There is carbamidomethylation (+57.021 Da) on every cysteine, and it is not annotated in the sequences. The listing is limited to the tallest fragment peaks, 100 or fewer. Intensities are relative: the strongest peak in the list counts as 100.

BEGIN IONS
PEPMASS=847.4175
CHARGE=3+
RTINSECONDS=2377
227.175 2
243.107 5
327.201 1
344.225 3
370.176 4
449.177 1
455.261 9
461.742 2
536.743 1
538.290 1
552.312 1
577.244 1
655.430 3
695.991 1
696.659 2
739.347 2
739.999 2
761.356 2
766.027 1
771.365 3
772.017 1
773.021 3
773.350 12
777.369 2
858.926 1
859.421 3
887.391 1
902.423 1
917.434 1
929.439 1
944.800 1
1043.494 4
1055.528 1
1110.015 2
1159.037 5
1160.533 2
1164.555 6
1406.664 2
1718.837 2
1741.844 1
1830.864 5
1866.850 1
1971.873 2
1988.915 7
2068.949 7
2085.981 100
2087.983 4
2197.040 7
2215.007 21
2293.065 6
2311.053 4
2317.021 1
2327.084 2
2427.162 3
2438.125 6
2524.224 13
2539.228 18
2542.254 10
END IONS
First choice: LVNQPSANPVNYNNLMTHWEAK (prob. 90%)
Elemental formula: C112H170N32O34S
Theoretical neutral mass: 2539.2278 Da
Explained intensity: 53%
Backbone bonds with an ion: 10 of 21
Source protein: DUF4294 domain-containing protein (SAMN05444388_1212, A0A1M5VXC2)
Peaks accounted for: int NQ at 243.107; b3 at 327.201; b4 at 455.261; b5 at 552.312; y6 at 771.365; y14++ at 858.926; y7 at 902.423; y18++ at 1043.494; y20++ at 1164.555; y11 at 1406.664; y15 at 1830.864; y17-NH3 at 1971.873; y17 at 1988.915; y18-NH3 at 2068.949; y18 at 2085.981; y19-NH3 at 2197.040; y20-NH3 at 2311.053; y21 at 2427.162

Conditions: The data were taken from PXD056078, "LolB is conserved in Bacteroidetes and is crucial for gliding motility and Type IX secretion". Sample: Flavobacterium johnsoniae. The protease used was trypsin. MS instrument: timsTOF Pro.